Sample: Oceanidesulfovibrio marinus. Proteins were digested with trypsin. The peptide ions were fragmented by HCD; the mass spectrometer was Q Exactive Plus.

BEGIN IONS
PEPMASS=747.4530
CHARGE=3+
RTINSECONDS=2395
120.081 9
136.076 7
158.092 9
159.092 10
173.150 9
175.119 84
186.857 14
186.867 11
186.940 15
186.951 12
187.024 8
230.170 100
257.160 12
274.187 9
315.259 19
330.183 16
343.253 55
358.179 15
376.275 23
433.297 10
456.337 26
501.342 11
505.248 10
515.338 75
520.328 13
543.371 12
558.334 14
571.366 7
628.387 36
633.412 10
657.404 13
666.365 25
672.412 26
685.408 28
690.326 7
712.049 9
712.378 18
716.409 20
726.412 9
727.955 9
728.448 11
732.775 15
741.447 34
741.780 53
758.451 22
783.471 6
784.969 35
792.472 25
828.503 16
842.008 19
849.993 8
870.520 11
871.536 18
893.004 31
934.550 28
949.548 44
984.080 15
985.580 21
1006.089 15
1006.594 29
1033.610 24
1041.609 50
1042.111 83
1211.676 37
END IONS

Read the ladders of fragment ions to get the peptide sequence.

With m/z 747.4530 and charge 3+, the precursor has a neutral mass of 2239.337 Da.

The y ions, taken from the C-terminus, build up from water plus a proton (19.018):
y1 175.119: +156.101 = R
y2 274.187: +99.068 = V
y ion 558.334: +284.147 = possibly F + H, or Q + R
y ion 657.404: +99.070 = V
y ion 758.451: +101.047 = T
y ion 871.536: +113.085 = L/I
y ion 985.580: +114.044 = N
y ion 1211.676: +226.096 = possibly E + P
MH+ exceeds the last y ion by 1028.67, corresponding to an unresolved gap

b ladder, starting at 1.007 for a proton, read from the N-terminus:
b1 343.253: +342.246 = L/I with the terminal +229.16
b2 456.337: +113.084 = L/I
b3 543.371: +87.034 = S
b4 672.412: +129.041 = E

Across the two ladders, b 672.412 to the complement of y 1211.676: 357.26 = K(+229.16)

Together the steps give [TMT6plex]-LLSEK[TMT6plex][226.096]NLTV[284.147]VR, with each open stretch written as its mass. Each L may be isoleucine.

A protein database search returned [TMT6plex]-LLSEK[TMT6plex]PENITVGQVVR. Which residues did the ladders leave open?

The gap of 226.096 is PE, calculated 226.095.
The gap of 284.147 is GQV, calculated 284.148.
Peptide mass: 2239.331 Da (calculated).

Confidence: 99%
Peak identities: y1-17 = 158.092, y1 = 175.119, whole tag = 230.170, y2-17 = 257.160, y2 = 274.187, a1 = 315.259, b1 = 343.253, b2 = 456.337, b5^2+ = 515.338, b3 = 543.371, y5 = 558.334, b7^2+ = 628.387, y6 = 657.404, b4 = 672.412, b8^2+ = 685.408, p-18^3+ = 741.447, p-17^3+ = 741.780, y7 = 758.451, b10-18^2+ = 783.471, y12^2+ = 784.969, b10^2+ = 792.472, b11^2+ = 842.008, b12^2+ = 870.520, y8 = 871.536, y14^2+ = 893.004, b13^2+ = 934.550, y15^2+ = 949.548, b14^2+ = 984.080, y9 = 985.580, b15^2+ = 1033.610, y11 = 1211.676